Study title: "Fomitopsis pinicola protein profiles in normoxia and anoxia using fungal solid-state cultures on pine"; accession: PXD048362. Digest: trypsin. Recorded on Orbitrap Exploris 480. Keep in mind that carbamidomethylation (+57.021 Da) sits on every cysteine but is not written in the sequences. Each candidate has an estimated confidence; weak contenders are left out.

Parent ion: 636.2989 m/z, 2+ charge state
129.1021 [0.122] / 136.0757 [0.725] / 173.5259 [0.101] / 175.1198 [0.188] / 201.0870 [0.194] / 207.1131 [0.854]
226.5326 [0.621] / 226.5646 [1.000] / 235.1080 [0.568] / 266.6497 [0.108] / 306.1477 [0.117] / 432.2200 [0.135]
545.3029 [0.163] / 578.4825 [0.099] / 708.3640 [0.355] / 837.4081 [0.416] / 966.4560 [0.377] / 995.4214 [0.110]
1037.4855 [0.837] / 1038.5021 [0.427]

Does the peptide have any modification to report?
No modifications to list.

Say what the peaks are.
[(175.1198, "y1 +R"), (432.2200, "y3 +QE"), (545.3029, "y4 +I"), (708.3640, "y5 +Y"), (837.4081, "y6 +E"), (966.4560, "y7 +E"), (1037.4855, "y8 +A"), (235.1080, "b2 +AY"), (306.1477, "b3 +A"), (207.1131, "a2"), (201.0870, "internal-AE"), (136.0757, "immonium Y")]

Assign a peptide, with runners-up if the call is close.
AYAEEYIQER
Reliability: 0.99

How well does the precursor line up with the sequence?
By calculation the m/z is 636.2988, which means an error of +0.2 ppm.